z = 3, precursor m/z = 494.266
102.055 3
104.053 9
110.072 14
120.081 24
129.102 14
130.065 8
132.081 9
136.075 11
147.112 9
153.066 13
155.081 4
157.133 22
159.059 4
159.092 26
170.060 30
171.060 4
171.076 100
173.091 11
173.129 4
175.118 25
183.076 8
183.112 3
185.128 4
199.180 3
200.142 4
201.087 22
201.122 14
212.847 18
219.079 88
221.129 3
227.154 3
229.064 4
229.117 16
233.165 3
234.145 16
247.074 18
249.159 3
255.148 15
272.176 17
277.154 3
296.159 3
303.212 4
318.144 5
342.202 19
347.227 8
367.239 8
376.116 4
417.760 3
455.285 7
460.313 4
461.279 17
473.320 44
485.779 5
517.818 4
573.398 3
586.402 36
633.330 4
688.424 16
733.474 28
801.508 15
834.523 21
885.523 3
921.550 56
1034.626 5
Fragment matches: 175.118 -> y1 +R, 303.212 -> y2 +K, 473.320 -> y4 +GL, 586.402 -> y5 +L, 733.474 -> y6 +F, 367.239 -> y6(2+), 834.523 -> y7 +T, 417.760 -> y7(2+), 921.550 -> y8 +S, 461.279 -> y8(2+), 1034.626 -> y9 +L, 517.818 -> y9(2+), 247.074 -> b2 +DM, 376.116 -> b3 +E, 200.142 -> y3-NH3(2+), 229.064 -> b2-H2O, 219.079 -> a2, 157.133 -> internal AL-CO, 173.091 -> internal EA-CO, 173.129 -> internal LS-CO, 183.076 -> internal EA-H2O, 183.112 -> internal LS-H2O, 185.128 -> internal AL, 201.087 -> internal EA, 201.122 -> internal LS, 102.055 -> E immonium, 104.053 -> M immonium, 120.081 -> F immonium
ID: DMEALSTFLGLKR
Certainty: very high
Elemental formula: C65H109N17O20S | Intensity explained: 53% | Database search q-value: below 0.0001 | Protein: Failed axon connections homolog (DPMN_092377, A0A9D4L3I6) | Location: 197-209 | Observed mass: 1479.776 Da

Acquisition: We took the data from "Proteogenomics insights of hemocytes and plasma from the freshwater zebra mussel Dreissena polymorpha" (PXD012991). Biological source: Dreissena polymorpha. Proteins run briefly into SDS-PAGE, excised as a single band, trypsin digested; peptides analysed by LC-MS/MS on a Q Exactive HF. Peptides were generated by digestion with trypsin.